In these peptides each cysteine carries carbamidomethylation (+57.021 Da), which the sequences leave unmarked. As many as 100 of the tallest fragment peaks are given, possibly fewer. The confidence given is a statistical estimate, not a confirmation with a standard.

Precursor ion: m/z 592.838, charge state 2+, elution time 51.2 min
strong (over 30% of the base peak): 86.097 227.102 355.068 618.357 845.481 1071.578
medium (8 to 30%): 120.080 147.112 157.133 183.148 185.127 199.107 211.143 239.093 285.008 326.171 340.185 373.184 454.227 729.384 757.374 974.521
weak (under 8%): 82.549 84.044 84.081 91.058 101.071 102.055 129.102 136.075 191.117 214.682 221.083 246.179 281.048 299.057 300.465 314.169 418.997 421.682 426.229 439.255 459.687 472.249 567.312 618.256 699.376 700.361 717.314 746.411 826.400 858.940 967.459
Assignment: IPEVQPFQVK (secure, 99%)
Modified residues: none | Theoretical neutral mass: 1183.6601 Da | Share of listed intensity explained: 70% | Stretches of unproven order: P6-Q8
Fragment annotation:
| m/z | ion |
|---|---|
| 84.044 | imm(E-H2O) |
| 84.081 | imm(K-NH3) |
| 86.097 | imm(L/I) |
| 101.071 | imm(Q) |
| 102.055 | imm(E) |
| 120.080 | imm(F) |
| 129.102 | y1-H2O |
| 147.112 | y1 |
| 183.148 | a2 |
| 199.107 | int(PE-CO) |
| 211.143 | b2 |
| 227.102 | int(PE) |
| 246.179 | y2 |
| 326.171 | int(PEV) |
| 340.185 | b3 |
| 373.184 | int(QPF) |
| 439.255 | b4 |
| 454.227 | int(PEVQ) |
| 472.249 | int(VQPF) |
| 567.312 | b5 |
| 618.357 | y5 |
| 729.384 | y6-NH3 |
| 746.411 | y6 |
| 845.481 | y7 |
| 974.521 | y8 |
| 1071.578 | y9 |

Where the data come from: Species sampled: Paramecium tetraurelia. Cleaved with trypsin. Data acquired on timsTOF Pro 2.